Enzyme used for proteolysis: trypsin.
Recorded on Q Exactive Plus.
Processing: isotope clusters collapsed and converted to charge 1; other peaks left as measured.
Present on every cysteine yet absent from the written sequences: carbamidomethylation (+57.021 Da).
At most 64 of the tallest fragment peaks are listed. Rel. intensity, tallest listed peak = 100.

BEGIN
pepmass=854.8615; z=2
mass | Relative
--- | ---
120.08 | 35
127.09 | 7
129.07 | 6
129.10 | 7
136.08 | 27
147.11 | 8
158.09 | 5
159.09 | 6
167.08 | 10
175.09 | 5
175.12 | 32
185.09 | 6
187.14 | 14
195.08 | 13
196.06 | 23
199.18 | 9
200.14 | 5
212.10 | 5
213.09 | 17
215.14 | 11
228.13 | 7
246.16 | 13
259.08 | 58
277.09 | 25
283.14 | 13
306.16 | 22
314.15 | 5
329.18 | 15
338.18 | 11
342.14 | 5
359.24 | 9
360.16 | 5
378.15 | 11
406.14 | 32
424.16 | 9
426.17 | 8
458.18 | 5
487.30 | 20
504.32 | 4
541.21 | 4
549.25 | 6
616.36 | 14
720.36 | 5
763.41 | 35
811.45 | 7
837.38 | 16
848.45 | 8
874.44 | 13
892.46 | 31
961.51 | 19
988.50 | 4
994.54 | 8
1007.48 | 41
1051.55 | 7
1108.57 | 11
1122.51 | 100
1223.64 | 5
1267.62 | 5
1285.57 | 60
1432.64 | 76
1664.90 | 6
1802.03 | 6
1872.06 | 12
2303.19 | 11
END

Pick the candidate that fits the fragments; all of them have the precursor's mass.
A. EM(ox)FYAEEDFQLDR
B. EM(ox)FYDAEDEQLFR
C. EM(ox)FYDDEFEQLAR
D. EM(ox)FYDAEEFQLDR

Answer: C, EM(ox)FYDDEFEQLAR. The matched b and y ions number 6 for A, 7 for B, 12 for C and 7 for D.

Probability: 99%
Marked peaks: 175.12 = y1 +R; 246.16 = y2 +A; 359.24 = y3 +L; 487.30 = y4 +Q; 763.41 = y6 +FE; 892.46 = y7 +E; 1007.48 = y8 +D; 1122.51 = y9 +D; 1285.57 = y10 +Y; 1432.64 = y11 +F; 277.09 = b2 +EM(ox); 424.16 = b3 +F; 158.09 = y1-NH3; 874.44 = y7-H2O; 213.09 = b2-CH4SO; 259.08 = b2-H2O; 360.16 = b3-CH4SO; 406.14 = b3-H2O; 426.17 = int(FYD); 120.08 = imm(F); 136.08 = imm(Y)